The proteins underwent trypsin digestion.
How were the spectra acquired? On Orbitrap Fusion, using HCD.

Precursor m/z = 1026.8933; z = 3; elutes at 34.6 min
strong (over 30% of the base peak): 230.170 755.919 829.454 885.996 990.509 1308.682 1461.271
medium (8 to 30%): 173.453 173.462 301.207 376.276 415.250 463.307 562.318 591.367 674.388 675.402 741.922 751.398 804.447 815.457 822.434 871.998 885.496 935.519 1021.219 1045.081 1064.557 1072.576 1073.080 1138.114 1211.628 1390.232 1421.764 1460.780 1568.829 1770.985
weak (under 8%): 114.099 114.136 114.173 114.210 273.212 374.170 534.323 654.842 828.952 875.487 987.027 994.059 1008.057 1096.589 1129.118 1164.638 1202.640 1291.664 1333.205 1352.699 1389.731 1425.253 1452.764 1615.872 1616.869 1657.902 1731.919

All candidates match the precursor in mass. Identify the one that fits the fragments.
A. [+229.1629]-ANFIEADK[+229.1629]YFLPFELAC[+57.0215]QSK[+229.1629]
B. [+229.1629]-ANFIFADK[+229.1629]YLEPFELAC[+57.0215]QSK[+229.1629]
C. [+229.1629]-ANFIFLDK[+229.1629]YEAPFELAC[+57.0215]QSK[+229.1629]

A = [+229.1629]-ANFIEADK[+229.1629]YFLPFELAC[+57.0215]QSK[+229.1629]. Matched b and y ion counts: 33 for A, 22 for B and 22 for C.

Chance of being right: 99%
Fragment ions:
* 230.170 = tag ion
* 273.212 = a1
* 301.207 = b1
* 374.170 = internal PFE
* 376.276 = y1
* 415.250 = b2
* 463.307 = y2
* 534.323 = a3
* 562.318 = b3
* 591.367 = y3
* 654.842 = y9²⁺
* 674.388 = b8²⁺
* 675.402 = b4
* 751.398 = y4
* 755.919 = b9²⁺
* 804.447 = b5
* 822.434 = y5
* 829.454 = b10²⁺
* 875.487 = b6
* 885.996 = b11²⁺
* 935.519 = y6
* 990.509 = b7
* 1008.057 = b13²⁺
* 1021.219 = p-NH3³⁺
* 1045.081 = y13²⁺
* 1064.557 = y7
* 1072.576 = b14²⁺
* 1073.080 = b14²⁺ M+1
* 1129.118 = b15²⁺
* 1138.114 = y15²⁺
* 1164.638 = b16²⁺
* 1202.640 = y16²⁺
* 1211.628 = y8
* 1291.664 = y9-NH3
* 1308.682 = y9
* 1389.731 = y19²⁺
* 1390.232 = y19²⁺ M+1
* 1421.764 = y10
* 1568.829 = y11
* 1657.902 = b10
* 1770.985 = b11